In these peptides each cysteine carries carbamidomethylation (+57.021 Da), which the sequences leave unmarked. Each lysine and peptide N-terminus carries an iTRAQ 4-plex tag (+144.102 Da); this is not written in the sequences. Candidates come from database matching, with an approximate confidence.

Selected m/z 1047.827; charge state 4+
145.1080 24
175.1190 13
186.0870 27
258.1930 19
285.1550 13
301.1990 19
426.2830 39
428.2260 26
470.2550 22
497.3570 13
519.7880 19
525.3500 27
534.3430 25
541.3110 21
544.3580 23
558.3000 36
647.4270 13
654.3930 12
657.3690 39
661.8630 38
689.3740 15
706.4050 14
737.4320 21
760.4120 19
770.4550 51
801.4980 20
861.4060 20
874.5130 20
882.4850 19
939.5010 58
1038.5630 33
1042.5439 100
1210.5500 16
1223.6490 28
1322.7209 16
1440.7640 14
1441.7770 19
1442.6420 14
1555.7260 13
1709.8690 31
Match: LPAVGGNEGVGQVIAVGSSVSALKPGDWVIPANAGLGTWR
Confidence: probable
Other possibilities: nothing close
Modifications: only the fixed ones
Formula: C183[13C]6H303N51[15N]2O54
Calculated monoisotopic mass: 4187.2735 Da
Cleavages seen: 14 of 39
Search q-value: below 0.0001
Protein: Enoyl-[acyl-carrier-protein] reductase, mitochondrial (Mecr, Q9DCS3)
Precursor neutral mass: 4187.279 Da
Order taken from the database: P2-A3, G5-E8, G11-Q12, I14-K24, P25-D27, W28-I30, P31-N33, G35-W39
Assigned peaks:
m/z 145.1080: intact tag
m/z 175.1190: y1
m/z 186.0870: internal GQ
m/z 258.1930: b1
m/z 285.1550: internal VGQ
m/z 426.2830: b3
m/z 497.3570: a4
m/z 525.3500: b4
m/z 544.3580: internal SALK
m/z 689.3740: y6
m/z 760.4120: y7
m/z 882.4850: b8
m/z 939.5010: b9
m/z 1038.5630: b10
m/z 1042.5439: y10
m/z 1223.6490: b12
m/z 1322.7209: b13
m/z 1440.7640: y13
m/z 1441.7770: y13 M+1
m/z 1709.8690: y16

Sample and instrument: The sample was prepared from Mus musculus. The sample: material: sperm; itraq mix: Cmtm4 knockout and wild type. For digestion, trypsin was used. Recorded on Q Exactive.